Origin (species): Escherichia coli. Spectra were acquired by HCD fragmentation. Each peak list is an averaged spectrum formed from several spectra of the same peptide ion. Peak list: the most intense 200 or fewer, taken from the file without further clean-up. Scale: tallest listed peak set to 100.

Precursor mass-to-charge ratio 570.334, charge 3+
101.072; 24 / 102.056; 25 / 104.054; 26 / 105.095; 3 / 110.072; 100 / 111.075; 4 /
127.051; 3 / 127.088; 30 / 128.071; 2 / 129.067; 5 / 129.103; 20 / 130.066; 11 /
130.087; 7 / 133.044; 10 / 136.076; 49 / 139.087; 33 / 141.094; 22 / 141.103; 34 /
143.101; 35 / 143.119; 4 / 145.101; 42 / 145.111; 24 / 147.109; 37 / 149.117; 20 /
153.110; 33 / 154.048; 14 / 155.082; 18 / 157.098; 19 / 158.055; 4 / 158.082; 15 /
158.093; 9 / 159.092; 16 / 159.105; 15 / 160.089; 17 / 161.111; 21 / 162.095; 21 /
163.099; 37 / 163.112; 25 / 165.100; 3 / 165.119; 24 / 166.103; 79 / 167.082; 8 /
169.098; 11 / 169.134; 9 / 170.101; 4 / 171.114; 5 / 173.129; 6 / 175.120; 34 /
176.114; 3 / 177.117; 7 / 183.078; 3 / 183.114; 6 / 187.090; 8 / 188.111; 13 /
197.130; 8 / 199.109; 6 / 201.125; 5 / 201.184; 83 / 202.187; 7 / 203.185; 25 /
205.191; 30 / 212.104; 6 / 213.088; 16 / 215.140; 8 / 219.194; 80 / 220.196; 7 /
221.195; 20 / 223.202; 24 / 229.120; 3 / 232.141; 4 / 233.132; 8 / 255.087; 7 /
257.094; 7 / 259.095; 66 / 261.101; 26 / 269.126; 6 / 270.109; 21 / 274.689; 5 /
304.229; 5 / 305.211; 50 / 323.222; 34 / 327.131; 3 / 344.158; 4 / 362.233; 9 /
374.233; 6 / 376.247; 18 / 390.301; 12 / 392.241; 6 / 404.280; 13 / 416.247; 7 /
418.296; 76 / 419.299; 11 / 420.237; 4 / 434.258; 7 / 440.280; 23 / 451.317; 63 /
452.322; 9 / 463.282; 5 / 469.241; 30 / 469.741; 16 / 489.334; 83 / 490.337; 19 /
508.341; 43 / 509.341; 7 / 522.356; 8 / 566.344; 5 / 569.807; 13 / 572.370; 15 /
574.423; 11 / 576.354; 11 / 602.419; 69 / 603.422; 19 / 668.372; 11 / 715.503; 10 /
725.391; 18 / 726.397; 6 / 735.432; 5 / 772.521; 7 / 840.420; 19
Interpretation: [+304.2054]-IALIGPN[+0.9840]GC[+57.0215]GK[+304.2054]
Chance of being right: 0.99
Could also be: none
Modified residues: an iTRAQ 8-plex tag on the N-terminus, deamidation on N7, carbamidomethylation on C9 and an iTRAQ 8-plex tag on K11 | Share of listed intensity explained: 27% | Backbone bonds with an ion: 10 of 10 | Protein's organism: Escherichia coli | Stretches of unproven order: none
Peak identities: 451.317 (y1), 508.341 (y2), 668.372 (y3), 725.391 (y4), 840.420 (y5), 469.241 (y6 2+), 418.296 (b1), 489.334 (b2), 602.419 (b3), 715.503 (b4), 772.521 (b5), 490.337 (y2-H2O), 390.301 (a1), 574.423 (a3), 270.109 (int GPN[+0.9840]), 327.131 (int GPN[+0.9840]G), 133.044 (imm(C(cam))), 305.211 (tag ion), 419.299 (b1 13C), 452.322 (y1 13C), 469.741 (y6 2+ 13C), 509.341 (y2 13C), 603.422 (b3 13C), 726.397 (y4 13C)